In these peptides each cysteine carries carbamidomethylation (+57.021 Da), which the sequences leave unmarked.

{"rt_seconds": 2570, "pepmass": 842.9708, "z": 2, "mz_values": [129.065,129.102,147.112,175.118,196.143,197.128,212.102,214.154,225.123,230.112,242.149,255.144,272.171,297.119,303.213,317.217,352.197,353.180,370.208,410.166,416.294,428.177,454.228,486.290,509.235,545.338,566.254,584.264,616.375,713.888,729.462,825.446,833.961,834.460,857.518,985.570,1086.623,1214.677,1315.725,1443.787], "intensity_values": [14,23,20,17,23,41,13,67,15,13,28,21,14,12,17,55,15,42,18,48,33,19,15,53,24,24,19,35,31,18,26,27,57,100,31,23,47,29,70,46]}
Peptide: QIQTQTQQLAELRK
Confidence: confident, 99%
Runners-up: nothing close
Elemental formula: C71H125N23O24
Protein: Myosin-10-like (myh14, A0A671X9Y8)
Measured neutral mass: 1683.927 Da
Stretches of unproven order: Q1-I2
What each peak is: 129.102 = y1-H2O, 147.112 = y1, 212.102 = internal-QT-H2O, 214.154 = a2, 225.123 = b2-NH3, 230.112 = internal-QT, 242.149 = b2, 303.213 = y2, 352.197 = b3-H2O, 353.180 = b3-NH3, 370.208 = b3, 416.294 = y3, 454.228 = b4-NH3, 545.338 = y4, 616.375 = y5, 713.888 = y12-NH3^2+, 729.462 = y6, 833.961 = parent-H2O^2+, 834.460 = parent-NH3^2+, 857.518 = y7, 985.570 = y8, 1086.623 = y9, 1214.677 = y10, 1315.725 = y11, 1443.787 = y12

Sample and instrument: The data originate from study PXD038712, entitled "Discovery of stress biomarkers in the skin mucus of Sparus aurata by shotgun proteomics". The sample under study is from Sparus aurata. Conditions of this sample: material: skin mucus; treatment: hypoxia. Protease: trypsin. Tandem mass spectra were obtained on Q Exactive.